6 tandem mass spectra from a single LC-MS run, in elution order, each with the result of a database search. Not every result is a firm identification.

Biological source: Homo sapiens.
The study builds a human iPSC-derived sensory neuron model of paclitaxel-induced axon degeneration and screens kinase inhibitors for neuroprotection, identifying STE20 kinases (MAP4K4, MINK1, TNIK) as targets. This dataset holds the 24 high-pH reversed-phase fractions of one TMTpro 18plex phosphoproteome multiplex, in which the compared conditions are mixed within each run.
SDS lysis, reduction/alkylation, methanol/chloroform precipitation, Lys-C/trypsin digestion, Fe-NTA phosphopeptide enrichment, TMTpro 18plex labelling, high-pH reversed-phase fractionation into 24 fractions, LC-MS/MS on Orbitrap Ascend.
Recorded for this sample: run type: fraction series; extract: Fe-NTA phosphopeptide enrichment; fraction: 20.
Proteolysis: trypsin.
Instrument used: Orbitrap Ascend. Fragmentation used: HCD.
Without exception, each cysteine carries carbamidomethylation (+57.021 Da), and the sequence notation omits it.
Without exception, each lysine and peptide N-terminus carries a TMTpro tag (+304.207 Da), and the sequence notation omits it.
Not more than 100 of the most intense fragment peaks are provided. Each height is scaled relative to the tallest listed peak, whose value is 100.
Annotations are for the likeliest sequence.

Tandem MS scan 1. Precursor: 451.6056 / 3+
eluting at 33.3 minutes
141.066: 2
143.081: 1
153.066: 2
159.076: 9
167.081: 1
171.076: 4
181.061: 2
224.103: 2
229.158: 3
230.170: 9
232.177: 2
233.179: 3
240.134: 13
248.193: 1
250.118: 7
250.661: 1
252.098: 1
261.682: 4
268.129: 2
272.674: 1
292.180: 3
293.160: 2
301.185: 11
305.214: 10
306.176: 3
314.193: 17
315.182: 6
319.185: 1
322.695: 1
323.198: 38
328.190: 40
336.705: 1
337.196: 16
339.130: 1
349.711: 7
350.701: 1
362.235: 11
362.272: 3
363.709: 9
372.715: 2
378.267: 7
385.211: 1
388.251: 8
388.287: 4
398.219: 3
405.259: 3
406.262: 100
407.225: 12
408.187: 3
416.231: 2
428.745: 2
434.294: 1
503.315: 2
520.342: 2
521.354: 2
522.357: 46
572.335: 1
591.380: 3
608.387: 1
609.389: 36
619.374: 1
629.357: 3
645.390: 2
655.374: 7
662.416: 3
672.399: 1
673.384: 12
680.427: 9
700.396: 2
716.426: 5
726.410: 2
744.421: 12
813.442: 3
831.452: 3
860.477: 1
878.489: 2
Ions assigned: 141.066 int AS-H2O, 143.081 int S[Dehydrated]T-CO, 153.066 int S[Dehydrated]T-H2O, 159.076 int AS, 167.081 int PS[Dehydrated], 171.076 int S[Dehydrated]T, 250.118 int PS[Dehydrated]T-H2O, 261.682 y2²⁺, 268.129 int PS[Dehydrated]T, 305.214 whole tag, 378.267 a1, 406.262 b1, 434.294 y1-NH3, 503.315 b2, 522.357 y2, 572.335 b3, 591.380 y3-H2O, 609.389 y3, 645.390 a4, 655.374 b4-H2O, 662.416 y4-H2O, 673.384 b4, 680.427 y4, 716.426 a5, 726.410 b5-H2O, 744.421 b5, 813.442 b6-H2O, 831.452 b6
First choice: TPS[Dehydrated]TASAK
Estimated confidence: 65%
Could also be: TPST[Dehydrated]ASAK, probability 25%

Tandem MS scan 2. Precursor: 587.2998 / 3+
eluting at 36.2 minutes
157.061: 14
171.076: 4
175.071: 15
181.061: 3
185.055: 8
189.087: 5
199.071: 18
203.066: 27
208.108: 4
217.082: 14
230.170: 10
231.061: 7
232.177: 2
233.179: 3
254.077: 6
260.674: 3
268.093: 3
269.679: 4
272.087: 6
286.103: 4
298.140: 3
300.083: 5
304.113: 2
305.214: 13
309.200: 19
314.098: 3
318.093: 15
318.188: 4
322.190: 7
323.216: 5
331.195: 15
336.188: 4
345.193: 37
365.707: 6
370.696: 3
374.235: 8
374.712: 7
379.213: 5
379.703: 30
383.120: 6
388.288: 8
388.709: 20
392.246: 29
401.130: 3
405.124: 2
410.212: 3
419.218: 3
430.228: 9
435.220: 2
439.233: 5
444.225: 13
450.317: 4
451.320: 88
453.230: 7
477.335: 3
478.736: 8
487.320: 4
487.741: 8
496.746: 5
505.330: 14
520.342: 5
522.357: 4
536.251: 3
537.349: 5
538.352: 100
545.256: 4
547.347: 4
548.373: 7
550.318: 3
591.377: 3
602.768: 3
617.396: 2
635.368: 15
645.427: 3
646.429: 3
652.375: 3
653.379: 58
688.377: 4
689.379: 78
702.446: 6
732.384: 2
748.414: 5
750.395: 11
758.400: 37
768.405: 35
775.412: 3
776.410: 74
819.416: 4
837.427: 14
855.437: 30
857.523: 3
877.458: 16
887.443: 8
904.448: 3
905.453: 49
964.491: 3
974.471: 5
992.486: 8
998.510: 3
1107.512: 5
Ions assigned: 157.061 int S[Dehydrated]D-CO, 175.071 int DS-CO, 185.055 int S[Dehydrated]D, 189.087 int SE-CO, 199.071 int SE-H2O, 203.066 int DS, 217.082 int SE, 231.061 int DD, 254.077 int S[Dehydrated]DS-H2O, 260.674 y2-H2O²⁺, 269.679 y2²⁺, 272.087 int S[Dehydrated]DS, 286.103 int SES-H2O, 298.140 int LS[Dehydrated]D, 300.083 int SDD-H2O, 304.113 int SES, 305.214 whole tag, 318.093 int SDD, 318.188 y3-H2O²⁺, 392.246 b1, 401.130 int S[Dehydrated]DSE, 405.124 int SDDS, 419.218 y5-H2O²⁺, 451.320 y1, 477.335 a2, 487.320 b2-H2O, 505.330 b2, 520.342 y2-H2O, 538.352 y2, 635.368 y3-H2O, 653.379 y3, 689.379 b4, 748.414 a5, 750.395 y4-H2O, 758.400 b5-H2O, 768.405 y4, 776.410 b5, 837.427 y5-H2O, 855.437 y5, 877.458 a6, 887.443 b6-H2O, 905.453 b6, 964.491 a7, 974.471 b7-H2O, 992.486 b7, 1107.512 b8
First choice: SLS[Dehydrated]DSESDDSK
Estimated confidence: 80%
Could also be: SLSD[Dehydrated]SESDDSK, probability 5%

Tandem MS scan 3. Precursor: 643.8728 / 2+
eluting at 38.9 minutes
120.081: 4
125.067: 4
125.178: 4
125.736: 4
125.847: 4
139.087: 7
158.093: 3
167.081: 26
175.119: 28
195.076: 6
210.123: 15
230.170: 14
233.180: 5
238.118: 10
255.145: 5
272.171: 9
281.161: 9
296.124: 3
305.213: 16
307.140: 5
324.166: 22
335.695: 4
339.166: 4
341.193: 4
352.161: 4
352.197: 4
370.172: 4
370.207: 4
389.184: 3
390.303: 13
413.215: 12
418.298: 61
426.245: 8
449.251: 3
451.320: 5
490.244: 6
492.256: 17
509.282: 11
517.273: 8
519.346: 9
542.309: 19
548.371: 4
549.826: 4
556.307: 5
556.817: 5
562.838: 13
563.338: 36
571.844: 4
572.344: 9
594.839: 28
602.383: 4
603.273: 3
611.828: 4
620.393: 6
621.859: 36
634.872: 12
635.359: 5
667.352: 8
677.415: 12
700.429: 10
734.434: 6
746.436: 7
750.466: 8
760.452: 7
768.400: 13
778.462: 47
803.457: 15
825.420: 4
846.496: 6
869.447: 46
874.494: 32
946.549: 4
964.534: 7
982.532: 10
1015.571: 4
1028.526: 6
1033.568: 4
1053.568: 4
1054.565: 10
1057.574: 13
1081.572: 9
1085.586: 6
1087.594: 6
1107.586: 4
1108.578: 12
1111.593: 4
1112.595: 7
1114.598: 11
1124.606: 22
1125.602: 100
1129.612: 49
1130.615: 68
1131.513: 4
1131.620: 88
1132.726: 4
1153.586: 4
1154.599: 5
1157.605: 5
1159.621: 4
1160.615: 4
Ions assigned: 158.093 y1-NH3, 175.119 y1, 238.118 int PAS[Dehydrated], 255.145 y5²⁺, 272.171 y2, 305.213 whole tag, 324.166 y3-NH3, 339.166 int TPAS[Dehydrated], 341.193 y3, 390.303 a1, 418.298 b1, 492.256 y5-NH3, 509.282 y5, 519.346 b2, 602.383 b3-H2O, 620.393 b3, 634.872 parent-H2O²⁺, 635.359 parent-NH3²⁺, 667.352 y7, 677.415 b4, 750.466 a5, 760.452 b5-H2O, 768.400 y8, 778.462 b5, 869.447 y9, 946.549 b7, 1015.571 b8
First choice: LTTGTPAS[Dehydrated]PR
Estimated confidence: 90%
Could also be: none in contention

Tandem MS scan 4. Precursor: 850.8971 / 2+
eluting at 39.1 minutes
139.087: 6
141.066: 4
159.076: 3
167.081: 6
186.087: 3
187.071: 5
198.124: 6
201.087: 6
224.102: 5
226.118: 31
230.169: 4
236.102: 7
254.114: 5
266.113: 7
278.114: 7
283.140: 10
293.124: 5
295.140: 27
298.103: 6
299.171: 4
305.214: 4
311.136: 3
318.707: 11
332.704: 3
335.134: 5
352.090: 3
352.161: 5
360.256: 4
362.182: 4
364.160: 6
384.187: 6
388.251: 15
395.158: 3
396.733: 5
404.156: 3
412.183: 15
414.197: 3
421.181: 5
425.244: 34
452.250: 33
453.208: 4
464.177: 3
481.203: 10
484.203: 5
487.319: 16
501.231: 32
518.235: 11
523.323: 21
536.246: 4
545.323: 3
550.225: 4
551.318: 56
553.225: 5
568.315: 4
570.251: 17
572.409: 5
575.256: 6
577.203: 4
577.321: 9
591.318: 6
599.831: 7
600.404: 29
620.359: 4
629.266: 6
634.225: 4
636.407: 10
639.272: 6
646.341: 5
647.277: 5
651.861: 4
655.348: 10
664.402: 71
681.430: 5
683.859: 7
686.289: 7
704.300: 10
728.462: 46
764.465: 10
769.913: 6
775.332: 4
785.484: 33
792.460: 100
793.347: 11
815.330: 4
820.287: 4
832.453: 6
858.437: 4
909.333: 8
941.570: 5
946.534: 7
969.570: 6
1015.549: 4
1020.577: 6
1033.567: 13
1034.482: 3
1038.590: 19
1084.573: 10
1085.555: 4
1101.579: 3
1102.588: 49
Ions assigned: 201.087 y2-H2O, 283.140 int QGP, 299.171 int IQG, 305.214 whole tag, 352.090 int PSS[Phospho], 412.183 int PQGE, 452.250 b1, 484.203 y5-NH3, 487.319 b2-CH4SO, 501.231 y5, 523.323 a2, 551.318 b2, 570.251 y6-H3PO4, 577.203 int PSS[Phospho]PQ, 600.404 b3-CH4SO, 634.225 int PSS[Phospho]PQG, 636.407 a3, 664.402 b3, 728.462 b4-CH4SO, 764.465 a4, 785.484 b5-CH4SO, 792.460 b4, 832.453 b5-NH3, 909.333 y9, 946.534 b6, 969.570 b7-CH4SO, 1015.549 b7-H2O, 1033.567 b7, 1102.588 b8-H3PO4
First choice: M[Oxidation]VIQGPSS[Phospho]PQGEA
Estimated confidence: 99%
Could also be: none in contention

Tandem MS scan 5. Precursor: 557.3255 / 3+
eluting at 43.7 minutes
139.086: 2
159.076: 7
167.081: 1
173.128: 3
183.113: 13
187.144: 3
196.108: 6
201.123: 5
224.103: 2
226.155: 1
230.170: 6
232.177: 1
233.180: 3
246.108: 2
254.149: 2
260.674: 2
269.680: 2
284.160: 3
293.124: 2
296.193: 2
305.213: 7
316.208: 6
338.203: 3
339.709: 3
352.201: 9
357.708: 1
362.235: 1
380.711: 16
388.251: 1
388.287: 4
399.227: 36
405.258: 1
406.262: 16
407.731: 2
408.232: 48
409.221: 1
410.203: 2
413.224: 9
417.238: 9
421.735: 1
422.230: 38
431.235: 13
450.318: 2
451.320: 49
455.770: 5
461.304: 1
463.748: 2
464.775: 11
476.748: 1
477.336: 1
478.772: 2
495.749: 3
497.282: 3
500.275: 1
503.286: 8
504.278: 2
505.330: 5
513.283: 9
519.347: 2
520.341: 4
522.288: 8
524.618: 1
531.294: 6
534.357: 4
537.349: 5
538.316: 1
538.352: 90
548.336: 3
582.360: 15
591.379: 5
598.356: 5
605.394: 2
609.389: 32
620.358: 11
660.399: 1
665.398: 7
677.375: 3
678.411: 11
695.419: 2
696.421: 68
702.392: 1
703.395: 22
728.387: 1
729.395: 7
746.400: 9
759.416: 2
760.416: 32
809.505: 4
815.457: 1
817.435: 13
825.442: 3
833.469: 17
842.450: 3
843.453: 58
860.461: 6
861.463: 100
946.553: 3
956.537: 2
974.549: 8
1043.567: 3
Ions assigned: 159.076 int GT, 173.128 int IS-CO, 183.113 int IS[Dehydrated], 201.123 int IS, 246.108 int SAS, 260.674 y2-H2O²⁺, 269.680 y2²⁺, 296.193 y3-H2O²⁺, 305.213 whole tag, 339.709 y4-H2O²⁺, 405.258 y5²⁺, 406.262 b1, 451.320 y1, 519.347 b2, 520.341 y2-H2O, 538.352 y2, 591.379 y3-H2O, 609.389 y3, 678.411 y4-H2O, 696.421 y4, 703.395 b4, 760.416 b5, 809.505 y5, 833.469 a6, 843.453 b6-H2O, 861.463 b6, 946.553 a7, 956.537 b7-H2O, 974.549 b7, 1043.567 b8-H2O
First choice: TIS[Dehydrated]DGTISASK
Estimated confidence: 85%
Could also be: TISD[Dehydrated]GTISASK, probability 5%

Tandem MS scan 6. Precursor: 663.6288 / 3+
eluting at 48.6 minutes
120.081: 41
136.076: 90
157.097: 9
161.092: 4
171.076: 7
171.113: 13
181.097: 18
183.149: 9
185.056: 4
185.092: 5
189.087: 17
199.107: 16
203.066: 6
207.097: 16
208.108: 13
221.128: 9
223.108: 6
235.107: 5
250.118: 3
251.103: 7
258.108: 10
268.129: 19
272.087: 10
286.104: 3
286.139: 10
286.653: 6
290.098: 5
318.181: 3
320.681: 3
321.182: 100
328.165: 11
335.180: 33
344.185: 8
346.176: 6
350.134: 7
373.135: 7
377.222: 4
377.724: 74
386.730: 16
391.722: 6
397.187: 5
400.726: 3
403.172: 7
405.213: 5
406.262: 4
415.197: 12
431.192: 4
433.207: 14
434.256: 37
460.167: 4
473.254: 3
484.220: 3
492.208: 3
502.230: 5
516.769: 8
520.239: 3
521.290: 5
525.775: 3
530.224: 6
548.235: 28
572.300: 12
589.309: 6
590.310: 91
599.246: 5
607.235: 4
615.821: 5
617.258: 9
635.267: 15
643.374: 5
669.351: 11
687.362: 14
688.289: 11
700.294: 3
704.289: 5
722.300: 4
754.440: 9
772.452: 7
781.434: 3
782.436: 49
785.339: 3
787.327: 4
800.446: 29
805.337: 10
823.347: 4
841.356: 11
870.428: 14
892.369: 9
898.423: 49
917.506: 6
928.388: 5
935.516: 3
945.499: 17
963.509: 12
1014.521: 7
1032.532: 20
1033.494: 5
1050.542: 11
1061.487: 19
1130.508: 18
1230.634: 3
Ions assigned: 120.081 imm F, 136.076 imm Y, 189.087 y2-H2O, 207.097 y2, 268.129 int SPT-H2O, 272.087 int SDS-H2O, 286.139 int SPT, 290.098 int SDS, 328.165 int PTF-H2O, 346.176 int PTF, 350.134 int FSD, 406.262 a1, 433.207 int SPTF, 434.256 b1, 521.290 b2, 548.235 int PTFSD, 590.310 b3-H3PO4, 635.267 int PTFSDS, 687.362 b4-H3PO4, 688.289 b3, 785.339 b4, 800.446 b5-H3PO4, 823.347 y8-H2O, 841.356 y8, 870.428 a5, 898.423 b5, 928.388 y9, 963.509 b6-H3PO4, 1033.494 a6, 1050.542 b7-H3PO4, 1061.487 b6, 1130.508 b7-H2O
First choice: ESS[Phospho]PLYSPTFSDSTS
Estimated confidence: 98%
Could also be: none in contention